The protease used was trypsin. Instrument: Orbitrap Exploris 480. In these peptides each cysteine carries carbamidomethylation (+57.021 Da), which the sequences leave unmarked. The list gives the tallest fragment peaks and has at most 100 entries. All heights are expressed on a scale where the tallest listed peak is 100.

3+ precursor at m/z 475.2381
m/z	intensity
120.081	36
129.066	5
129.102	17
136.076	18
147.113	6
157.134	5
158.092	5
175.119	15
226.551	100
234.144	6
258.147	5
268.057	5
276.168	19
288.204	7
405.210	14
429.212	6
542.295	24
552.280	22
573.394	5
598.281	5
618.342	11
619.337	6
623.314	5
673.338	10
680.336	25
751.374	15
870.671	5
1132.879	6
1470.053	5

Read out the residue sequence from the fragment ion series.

From precursor m/z 475.2381 and charge 3+, the neutral mass comes to 1422.692 Da.

y series (read from the C-terminus; start 19.018, water plus a proton):
y1 175.119: +156.101 = R
y2 276.168: +101.049 = T
y3 405.210: +129.042 = E
y4 552.280: +147.070 = F
y5 623.314: +71.034 = A
y6 680.336: +57.022 = G
y7 751.374: +71.038 = A
The last y ion falls 672.33 short of MH+, which corresponds to residues left unassigned

b ladder (N-terminus first), start = proton (1.007):
b? 429.212: +428.205 = residues left unassigned
b? 542.295: +113.083 = L/I
b? 673.338: +131.043 = M

Combined: <428.205>LMAGAFETR. These steps give only the mass of each gap. Mass does not tell L from I, so L stands for either.

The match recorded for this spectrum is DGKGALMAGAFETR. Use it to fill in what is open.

428.205 = DGKGA (calculated 428.202)
The whole peptide comes to 1422.693 Da, against 1422.692 measured.

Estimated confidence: very strong
Fragment ions: [(175.12, "y1"), (276.17, "y2"), (405.21, "y3"), (552.28, "y4"), (623.31, "y5"), (680.34, "y6"), (751.37, "y7"), (429.21, "b5"), (542.30, "b6"), (673.34, "b7"), (158.09, "y1-NH3"), (129.07, "internal GA"), (120.08, "immonium F")]